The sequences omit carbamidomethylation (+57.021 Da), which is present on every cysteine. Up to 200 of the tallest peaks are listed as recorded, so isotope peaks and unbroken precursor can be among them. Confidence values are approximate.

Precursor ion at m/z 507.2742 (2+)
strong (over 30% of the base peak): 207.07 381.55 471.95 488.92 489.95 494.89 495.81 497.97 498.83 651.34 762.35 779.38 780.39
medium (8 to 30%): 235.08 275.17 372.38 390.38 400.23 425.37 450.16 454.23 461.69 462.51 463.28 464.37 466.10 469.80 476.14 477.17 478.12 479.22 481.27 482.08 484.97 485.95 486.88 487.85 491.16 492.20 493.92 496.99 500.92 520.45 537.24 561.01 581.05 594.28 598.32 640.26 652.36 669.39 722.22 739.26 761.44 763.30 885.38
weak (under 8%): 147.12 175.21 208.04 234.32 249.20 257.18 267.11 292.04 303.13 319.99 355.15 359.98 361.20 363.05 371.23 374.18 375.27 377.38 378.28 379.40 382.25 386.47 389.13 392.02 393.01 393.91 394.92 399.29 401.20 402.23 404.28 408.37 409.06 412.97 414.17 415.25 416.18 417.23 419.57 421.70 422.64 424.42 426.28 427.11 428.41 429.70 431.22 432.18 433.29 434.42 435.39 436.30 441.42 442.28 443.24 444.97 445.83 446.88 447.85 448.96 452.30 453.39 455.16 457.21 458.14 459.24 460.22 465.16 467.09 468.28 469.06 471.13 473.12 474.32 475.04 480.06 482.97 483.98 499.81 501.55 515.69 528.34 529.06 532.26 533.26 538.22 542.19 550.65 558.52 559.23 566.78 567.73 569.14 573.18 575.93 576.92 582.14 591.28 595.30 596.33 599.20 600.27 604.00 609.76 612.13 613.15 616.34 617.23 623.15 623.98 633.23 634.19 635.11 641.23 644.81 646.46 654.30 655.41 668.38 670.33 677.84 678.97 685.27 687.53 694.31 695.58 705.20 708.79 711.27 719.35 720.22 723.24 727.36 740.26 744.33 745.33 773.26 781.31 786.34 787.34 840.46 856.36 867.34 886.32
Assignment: AYQNYVKK (near certain, 99%)
Modifications: none
Precursor error: -0.3 ppm
Bond coverage: 7 of 7
Protein match: Neprilysin (Mme, Q61391)
Position in protein: 661-668
Taxon: Mus musculus
Neutral mass: 1012.534 Da
Identified fragments:
* 147.12 = y1
* 207.07 = a2
* 235.08 = b2
* 275.17 = y2
* 390.38 = y6(2+)
* 471.95 = y7(2+)
* 477.17 = b4
* 497.97 = parent-H2O(2+)
* 537.24 = y4
* 538.22 = y4 M+1
* 640.26 = b5
* 651.34 = y5
* 652.36 = y5 M+1
* 722.22 = b6-NH3
* 723.24 = b6-NH3 M+1
* 739.26 = b6
* 740.26 = b6 M+1
* 779.38 = y6
* 780.39 = y6 M+1

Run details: Sample organism: Mus musculus. Sample conditions: material: pulmonary artery smooth muscle cells; genotype: BMPR2 mutant, PERK conditional knockout; treatment: hypoxia. Peptides were produced with trypsin as the protease. Mass spectrometer used: Orbitrap Fusion ETD. Low-resolution MS/MS; allow 0.5 m/z on fragment masses.